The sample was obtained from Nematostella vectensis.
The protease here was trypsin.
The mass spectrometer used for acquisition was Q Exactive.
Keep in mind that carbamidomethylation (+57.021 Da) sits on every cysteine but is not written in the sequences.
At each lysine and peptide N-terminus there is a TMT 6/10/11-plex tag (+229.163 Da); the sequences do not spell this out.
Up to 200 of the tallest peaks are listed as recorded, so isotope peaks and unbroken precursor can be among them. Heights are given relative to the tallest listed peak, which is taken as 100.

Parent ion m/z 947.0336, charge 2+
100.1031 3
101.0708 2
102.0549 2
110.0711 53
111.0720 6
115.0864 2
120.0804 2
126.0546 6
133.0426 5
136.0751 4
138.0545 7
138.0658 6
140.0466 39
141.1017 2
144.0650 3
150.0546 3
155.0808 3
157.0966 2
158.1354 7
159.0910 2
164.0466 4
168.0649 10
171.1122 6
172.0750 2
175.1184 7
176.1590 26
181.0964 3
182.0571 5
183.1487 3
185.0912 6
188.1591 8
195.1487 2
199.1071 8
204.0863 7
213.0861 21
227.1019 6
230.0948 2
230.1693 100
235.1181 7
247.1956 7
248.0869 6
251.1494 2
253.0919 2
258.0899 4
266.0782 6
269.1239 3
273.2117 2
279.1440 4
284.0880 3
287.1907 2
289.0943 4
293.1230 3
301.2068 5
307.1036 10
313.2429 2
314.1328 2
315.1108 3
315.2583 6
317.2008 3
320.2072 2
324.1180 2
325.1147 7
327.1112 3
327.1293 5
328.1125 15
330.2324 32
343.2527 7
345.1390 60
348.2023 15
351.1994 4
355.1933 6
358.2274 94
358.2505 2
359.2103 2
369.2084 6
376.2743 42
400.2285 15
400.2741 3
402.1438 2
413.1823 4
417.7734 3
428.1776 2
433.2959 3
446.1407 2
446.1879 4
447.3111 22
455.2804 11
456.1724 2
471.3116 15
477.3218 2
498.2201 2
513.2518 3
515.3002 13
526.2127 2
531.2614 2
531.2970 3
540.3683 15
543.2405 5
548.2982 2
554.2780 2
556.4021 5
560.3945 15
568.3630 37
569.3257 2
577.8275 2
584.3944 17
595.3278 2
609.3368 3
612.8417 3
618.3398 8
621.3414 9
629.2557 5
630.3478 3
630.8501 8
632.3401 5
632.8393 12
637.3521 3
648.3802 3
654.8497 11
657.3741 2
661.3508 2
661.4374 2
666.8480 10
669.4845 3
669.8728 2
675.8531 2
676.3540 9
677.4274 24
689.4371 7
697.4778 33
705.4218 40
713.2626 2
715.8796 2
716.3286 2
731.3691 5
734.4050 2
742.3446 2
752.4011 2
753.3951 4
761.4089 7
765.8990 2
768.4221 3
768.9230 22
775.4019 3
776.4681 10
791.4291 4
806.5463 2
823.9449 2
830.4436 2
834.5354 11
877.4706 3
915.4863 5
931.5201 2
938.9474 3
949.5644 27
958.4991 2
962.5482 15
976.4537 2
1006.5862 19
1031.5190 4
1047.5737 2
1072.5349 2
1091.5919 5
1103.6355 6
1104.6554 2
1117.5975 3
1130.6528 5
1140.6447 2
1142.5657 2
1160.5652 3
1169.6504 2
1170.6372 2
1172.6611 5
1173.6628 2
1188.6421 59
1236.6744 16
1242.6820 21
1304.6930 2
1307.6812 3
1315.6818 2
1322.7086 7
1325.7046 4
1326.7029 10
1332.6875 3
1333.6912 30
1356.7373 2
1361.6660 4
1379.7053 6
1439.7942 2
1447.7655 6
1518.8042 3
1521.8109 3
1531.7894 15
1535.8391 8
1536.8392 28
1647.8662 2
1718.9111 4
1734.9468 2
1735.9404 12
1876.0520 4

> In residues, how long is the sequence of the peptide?
Length: 12 residues.

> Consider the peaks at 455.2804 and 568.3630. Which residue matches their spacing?
A gap of 113.0826 fits leucine or isoleucine (L/I), residue mass 113.0841.

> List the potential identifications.
1. QPLHPEWSELAK 99%

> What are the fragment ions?
376.27 [y1] | 447.31 [y2] | 560.39 [y3] | 689.44 [y4] | 776.47 [y5] | 962.55 [y6] | 1091.59 [y7] | 1188.64 [y8] | 1325.70 [y9] | 1535.84 [y11] | 768.42 [y11++] | 358.23 [b1] | 455.28 [b2] | 568.36 [b3] | 705.42 [b4] | 931.52 [b6] | 1117.60 [b7] | 1170.64 [y8-H2O] | 1307.68 [y9-H2O] | 1518.80 [y11-NH3] | 330.23 [a1] | 540.37 [a3] | 677.43 [a4] | 348.20 [internal-PLH] | 413.18 [internal-PEW] | 629.26 [internal-PEWSE] | 101.07 [imm(Q)] | 102.05 [imm(E)] | 110.07 [imm(H)] | 159.09 [imm(W)] | 230.17 [cleaved tag]